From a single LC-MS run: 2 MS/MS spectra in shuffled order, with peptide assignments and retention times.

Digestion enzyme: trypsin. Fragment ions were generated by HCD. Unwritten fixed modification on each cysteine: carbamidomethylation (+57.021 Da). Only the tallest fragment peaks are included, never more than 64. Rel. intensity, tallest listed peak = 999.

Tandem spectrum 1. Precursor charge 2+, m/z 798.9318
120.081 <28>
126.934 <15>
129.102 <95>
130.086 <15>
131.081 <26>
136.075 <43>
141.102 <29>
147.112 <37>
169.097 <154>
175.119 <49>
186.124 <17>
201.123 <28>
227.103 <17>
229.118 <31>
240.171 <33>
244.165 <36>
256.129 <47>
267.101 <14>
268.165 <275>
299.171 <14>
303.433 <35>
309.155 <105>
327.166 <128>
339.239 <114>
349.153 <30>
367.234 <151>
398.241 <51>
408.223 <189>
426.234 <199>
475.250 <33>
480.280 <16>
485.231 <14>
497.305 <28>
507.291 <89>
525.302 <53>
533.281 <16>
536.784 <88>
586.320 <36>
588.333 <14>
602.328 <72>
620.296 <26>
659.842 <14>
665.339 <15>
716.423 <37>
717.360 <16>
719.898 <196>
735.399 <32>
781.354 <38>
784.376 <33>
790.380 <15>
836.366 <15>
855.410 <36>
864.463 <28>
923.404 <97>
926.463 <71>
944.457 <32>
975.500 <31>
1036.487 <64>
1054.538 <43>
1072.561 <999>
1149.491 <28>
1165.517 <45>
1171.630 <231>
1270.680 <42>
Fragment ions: y1 +K 147.112, y5 475.250, y6 +I 588.333, y7 +K 716.423, y10 +SGD 975.500, y11 +P 1072.561, y11^2 536.784, y12 +V 1171.630, y12^2 586.320, y15^2 +PAV 719.898, b3 +SAP 256.129, b4 +A 327.166, b5 +V 426.234, b6 +V 525.302, y1-18 129.102, y1-17 130.086, y2-17 201.123, b4-18 309.155, b5-18 408.223, b6-18 507.291, b16-17^2 717.360, a2 131.081, a4 299.171, a5 398.241, a6 497.305, int. AP-28 141.102, int. AP 169.097, int. PAV 268.165, int. PAVV 367.234, int. PSGDK 485.231
Proposed sequence: SAPAVVPSGDKIGEAAK [0.99]
tR = 21.0 min

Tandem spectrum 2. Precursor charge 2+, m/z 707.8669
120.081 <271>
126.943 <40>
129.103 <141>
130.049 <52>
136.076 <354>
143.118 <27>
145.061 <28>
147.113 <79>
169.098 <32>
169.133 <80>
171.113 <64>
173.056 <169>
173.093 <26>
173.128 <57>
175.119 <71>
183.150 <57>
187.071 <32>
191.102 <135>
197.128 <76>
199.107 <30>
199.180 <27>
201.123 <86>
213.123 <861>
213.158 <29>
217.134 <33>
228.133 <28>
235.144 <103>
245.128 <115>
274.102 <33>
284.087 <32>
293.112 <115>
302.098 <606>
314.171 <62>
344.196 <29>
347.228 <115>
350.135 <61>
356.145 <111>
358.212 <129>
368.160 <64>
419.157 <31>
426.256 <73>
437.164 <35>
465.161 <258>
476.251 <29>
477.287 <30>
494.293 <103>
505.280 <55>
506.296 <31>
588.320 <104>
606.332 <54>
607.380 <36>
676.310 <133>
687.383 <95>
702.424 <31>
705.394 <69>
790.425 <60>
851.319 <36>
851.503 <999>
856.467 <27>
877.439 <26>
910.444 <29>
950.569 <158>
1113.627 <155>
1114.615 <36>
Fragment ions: y1 +K 147.113, y3 +TV 347.228, y4 +F 494.293, y5 +L 607.380, y7 +PF 851.503, y7^2 426.256, y8 +V 950.569, y9 +Y 1113.627, b2 +DG 173.056, b3 +E 302.098, b4 +Y 465.161, y1-18 129.103, b3-18 284.087, a2 145.061, a3 274.102, a4 437.164, int. VP-28 169.133, int. TV-28 173.128, int. GE 187.071, int. VP 197.128, int. TV 201.123, int. PF-28 217.134, int. PF 245.128, int. EY 293.112, int. VPF 344.196, int. GEY 350.135, int. PFL 358.212, int. PFLF 505.280, int. PFLFT 606.332, int. PFLFTV 705.394, imm F 120.081, imm Y 136.076
Proposed sequence: DGEYVPFLFTVK [0.99]
tR = 72.4 min